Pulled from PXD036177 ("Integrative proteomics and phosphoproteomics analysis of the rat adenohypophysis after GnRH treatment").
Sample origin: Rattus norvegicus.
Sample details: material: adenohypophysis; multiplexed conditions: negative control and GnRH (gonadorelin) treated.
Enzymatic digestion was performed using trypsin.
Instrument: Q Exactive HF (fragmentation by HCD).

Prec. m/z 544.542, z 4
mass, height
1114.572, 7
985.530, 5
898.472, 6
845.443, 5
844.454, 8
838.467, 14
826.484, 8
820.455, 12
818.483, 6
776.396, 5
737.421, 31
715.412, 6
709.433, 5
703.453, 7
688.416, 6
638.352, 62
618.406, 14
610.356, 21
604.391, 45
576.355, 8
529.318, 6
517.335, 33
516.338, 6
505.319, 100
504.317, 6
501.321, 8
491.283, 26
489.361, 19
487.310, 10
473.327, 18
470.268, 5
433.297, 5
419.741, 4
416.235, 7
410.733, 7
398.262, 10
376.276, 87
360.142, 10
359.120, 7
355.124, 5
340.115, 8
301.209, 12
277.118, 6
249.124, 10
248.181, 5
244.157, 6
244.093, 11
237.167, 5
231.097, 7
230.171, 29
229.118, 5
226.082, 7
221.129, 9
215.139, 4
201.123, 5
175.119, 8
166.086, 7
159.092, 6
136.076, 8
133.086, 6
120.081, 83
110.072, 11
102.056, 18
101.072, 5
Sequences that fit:
- (tmt)-GFGFVTFENEDVVEK(tmt) 99%
Modified residues: a TMT 6/10/11-plex tag on the N-terminus and a TMT 6/10/11-plex tag on K15
Monoisotopic mass: 2174.1301 Da
Explained intensity: 67%
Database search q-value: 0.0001
Protein's organism: Rattus norvegicus
Order not fixed by the main ion series: G1-G3, N9-E10
Fragment ions:
ion	m/z
y2	505.319
y1	376.276
F immonium	120.081
b4	638.352
y3	604.391
b5	737.421
cleaved tag	230.171
b3	491.283
a4	610.356
E immonium	102.056
b6	838.467
b6-H2O	820.455
int EN	244.093
int TF	249.124
y2-H2O	487.310
int TF-CO	221.129
int NED	359.120
int EN-H2O	226.082
y4	703.453
b8	1114.572
int FE	277.118
y2-H2O²⁺	244.157
y5	818.483
b7	985.530
int VT	201.123
int VE	229.118